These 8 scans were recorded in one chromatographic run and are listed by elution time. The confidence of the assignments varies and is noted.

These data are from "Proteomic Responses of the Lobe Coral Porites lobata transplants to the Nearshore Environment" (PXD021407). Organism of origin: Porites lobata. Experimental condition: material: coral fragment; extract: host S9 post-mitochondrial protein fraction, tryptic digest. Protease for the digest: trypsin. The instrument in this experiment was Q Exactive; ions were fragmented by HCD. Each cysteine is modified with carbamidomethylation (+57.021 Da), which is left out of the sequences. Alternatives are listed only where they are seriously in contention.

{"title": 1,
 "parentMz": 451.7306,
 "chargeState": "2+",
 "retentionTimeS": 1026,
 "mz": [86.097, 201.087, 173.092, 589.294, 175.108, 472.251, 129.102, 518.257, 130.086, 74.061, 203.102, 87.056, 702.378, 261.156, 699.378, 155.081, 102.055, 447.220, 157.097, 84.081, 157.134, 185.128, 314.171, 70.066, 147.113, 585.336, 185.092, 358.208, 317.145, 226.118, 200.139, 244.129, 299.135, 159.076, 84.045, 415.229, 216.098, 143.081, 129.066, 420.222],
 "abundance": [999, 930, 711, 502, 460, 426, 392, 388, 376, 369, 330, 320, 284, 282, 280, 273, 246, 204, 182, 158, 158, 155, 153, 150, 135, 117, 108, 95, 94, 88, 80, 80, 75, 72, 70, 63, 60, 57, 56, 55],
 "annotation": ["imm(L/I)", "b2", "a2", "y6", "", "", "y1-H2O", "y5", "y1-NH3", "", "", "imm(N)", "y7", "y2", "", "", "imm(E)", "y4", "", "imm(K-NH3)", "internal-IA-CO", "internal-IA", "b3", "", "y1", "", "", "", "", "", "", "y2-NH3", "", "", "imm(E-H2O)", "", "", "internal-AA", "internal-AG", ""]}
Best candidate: AEIAAGENK
Confidence: fairly high
Could also be: none found
PTMs: none; Calculated mass: 901.4505 Da; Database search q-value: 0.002

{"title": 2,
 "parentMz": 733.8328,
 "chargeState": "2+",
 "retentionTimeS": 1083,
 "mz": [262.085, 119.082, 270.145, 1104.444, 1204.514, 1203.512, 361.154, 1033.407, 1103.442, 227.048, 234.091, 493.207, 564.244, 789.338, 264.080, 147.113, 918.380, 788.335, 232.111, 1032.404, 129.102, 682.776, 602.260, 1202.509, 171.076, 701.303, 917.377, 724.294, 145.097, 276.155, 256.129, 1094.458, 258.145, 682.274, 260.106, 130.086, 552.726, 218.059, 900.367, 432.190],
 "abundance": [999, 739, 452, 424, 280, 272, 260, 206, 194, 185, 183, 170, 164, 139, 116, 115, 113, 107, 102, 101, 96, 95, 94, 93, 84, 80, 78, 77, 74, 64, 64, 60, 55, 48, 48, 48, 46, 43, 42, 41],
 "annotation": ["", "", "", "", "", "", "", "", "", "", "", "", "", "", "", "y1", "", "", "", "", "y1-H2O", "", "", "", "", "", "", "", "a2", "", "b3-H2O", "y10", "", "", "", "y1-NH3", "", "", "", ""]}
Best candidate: ATTVEETGQDSSNK
Confidence: low
Could also be: none found
Likely co-fragmented peptide: TCVADESHAGCEK [z=2] - b2 262.085 | y2 276.155 | b3 361.154 | b4 432.190 | y4 493.207 | y5 564.244 | y6 701.303 | y7 788.335 | y8 917.377 | y9 1032.404 | y10 1103.442 | y11 1202.509

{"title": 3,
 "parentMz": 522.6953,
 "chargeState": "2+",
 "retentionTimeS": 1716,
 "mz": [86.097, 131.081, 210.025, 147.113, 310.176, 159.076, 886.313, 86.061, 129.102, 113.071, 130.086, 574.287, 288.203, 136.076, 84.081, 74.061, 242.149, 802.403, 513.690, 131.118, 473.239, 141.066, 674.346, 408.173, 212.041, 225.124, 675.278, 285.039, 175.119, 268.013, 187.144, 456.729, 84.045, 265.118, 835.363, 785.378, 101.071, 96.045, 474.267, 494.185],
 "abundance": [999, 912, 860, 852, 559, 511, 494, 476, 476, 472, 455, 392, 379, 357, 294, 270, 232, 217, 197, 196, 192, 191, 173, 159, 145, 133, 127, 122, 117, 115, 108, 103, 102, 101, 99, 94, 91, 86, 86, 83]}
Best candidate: unidentified

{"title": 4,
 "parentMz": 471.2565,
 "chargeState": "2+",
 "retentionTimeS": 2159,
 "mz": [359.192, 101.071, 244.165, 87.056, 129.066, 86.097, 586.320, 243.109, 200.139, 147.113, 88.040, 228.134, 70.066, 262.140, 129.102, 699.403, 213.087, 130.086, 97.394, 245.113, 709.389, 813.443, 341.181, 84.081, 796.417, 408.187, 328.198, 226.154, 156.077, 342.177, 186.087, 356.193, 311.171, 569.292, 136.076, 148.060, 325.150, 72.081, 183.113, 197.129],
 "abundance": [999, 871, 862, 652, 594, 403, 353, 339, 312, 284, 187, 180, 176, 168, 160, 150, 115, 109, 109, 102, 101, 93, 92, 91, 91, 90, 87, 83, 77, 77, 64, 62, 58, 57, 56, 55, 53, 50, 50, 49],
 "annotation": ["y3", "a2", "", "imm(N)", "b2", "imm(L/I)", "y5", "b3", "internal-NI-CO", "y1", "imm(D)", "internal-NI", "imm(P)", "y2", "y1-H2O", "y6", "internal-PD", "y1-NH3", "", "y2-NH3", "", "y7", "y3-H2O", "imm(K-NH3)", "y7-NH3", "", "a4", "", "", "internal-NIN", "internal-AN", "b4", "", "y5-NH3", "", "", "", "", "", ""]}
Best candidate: GANINLPDK
Confidence: fairly high
Could also be: none found
PTMs: none; Calculated mass: 940.4978 Da; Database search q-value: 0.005

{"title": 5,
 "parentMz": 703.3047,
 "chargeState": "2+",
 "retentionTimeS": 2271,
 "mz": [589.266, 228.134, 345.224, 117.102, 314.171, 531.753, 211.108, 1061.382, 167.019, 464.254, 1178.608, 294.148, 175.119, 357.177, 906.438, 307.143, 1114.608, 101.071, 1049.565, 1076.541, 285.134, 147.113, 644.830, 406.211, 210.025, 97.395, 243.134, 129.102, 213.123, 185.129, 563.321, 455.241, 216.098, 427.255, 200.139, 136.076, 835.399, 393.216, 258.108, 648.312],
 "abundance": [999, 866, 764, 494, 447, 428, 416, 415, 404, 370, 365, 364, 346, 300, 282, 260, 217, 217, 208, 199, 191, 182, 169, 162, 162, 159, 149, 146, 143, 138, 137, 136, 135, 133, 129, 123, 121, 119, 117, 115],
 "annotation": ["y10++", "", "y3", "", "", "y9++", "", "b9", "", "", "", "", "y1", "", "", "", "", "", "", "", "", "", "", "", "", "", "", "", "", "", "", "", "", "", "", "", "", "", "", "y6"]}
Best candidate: (ac)-ADDREEGMDGIR
Confidence: medium
Could also be: none found

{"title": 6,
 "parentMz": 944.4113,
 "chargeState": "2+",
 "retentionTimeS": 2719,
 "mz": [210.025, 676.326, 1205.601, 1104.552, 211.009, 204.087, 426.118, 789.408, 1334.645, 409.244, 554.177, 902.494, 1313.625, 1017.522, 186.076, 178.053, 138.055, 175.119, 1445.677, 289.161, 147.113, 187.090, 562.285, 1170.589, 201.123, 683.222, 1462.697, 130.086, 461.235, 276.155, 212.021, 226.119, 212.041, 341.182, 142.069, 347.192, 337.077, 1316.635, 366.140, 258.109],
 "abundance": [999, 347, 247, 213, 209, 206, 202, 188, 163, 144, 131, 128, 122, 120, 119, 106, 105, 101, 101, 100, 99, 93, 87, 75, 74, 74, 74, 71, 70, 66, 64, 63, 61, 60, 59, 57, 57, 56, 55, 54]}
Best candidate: none found

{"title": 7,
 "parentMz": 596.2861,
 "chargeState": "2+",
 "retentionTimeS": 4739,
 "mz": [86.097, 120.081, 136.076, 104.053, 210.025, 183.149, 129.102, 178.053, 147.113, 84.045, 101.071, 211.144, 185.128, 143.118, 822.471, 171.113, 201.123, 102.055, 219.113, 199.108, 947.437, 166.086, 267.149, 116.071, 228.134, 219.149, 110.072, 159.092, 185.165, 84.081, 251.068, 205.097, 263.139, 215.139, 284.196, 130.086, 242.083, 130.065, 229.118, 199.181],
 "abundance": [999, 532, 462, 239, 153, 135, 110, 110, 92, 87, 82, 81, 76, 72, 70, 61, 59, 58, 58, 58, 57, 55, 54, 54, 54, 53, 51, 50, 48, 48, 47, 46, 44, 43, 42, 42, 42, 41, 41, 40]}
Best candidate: no peptide assigned

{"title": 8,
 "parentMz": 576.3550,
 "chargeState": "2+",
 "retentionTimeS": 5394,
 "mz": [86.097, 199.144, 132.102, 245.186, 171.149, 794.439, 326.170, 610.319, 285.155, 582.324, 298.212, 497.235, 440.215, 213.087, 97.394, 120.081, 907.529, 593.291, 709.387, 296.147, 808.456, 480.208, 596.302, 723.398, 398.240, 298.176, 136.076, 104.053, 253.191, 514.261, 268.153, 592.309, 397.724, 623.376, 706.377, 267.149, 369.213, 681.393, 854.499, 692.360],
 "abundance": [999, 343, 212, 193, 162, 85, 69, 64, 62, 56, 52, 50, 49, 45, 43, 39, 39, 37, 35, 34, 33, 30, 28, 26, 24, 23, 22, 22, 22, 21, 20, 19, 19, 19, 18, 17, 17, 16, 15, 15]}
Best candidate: unidentified